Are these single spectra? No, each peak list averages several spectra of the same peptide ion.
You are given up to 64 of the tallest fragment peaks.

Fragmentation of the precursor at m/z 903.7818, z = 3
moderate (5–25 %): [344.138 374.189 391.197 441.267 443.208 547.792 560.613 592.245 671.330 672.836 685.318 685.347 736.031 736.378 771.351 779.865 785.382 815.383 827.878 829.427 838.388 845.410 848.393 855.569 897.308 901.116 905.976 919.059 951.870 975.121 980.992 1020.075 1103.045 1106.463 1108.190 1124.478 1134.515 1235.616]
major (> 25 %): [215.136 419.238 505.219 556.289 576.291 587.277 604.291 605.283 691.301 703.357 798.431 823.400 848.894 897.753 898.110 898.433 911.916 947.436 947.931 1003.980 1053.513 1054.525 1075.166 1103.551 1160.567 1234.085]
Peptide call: ELFDVVIAQANKPTFYN[+0.9840]SDHPFR
Confidence: 80%
Not ruled out: ELFDVVIAQAN[+0.9840]KPTFYNSDHPFR (confidence 15%)
These differ only in where the modification sits.
Fragment matches, taking the likeliest candidate: {"604.291": "b5", "691.301": "y11^2+", "505.219": "b4", "703.357": "b6", "1003.980": "y17^2+", "1053.513": "y18^2+", "898.110": "precursor-NH3^3+", "1234.085": "y21^2+", "556.289": "y4", "1103.551": "y19^2+ M+1", "911.916": "y15^2+", "215.136": "a2", "1160.567": "y20^2+", "419.238": "y3", "947.436": "y16^2+", "576.291": "a5", "897.753": "precursor-H2O^3+", "898.433": "precursor-NH3^3+ M+1", "798.431": "b7-H2O", "1103.045": "y19^2+", "671.330": "y5", "685.347": "b6-H2O", "592.245": "y9^2+"}

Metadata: Biological source: Zea mays. The data were collected using CID fragmentation.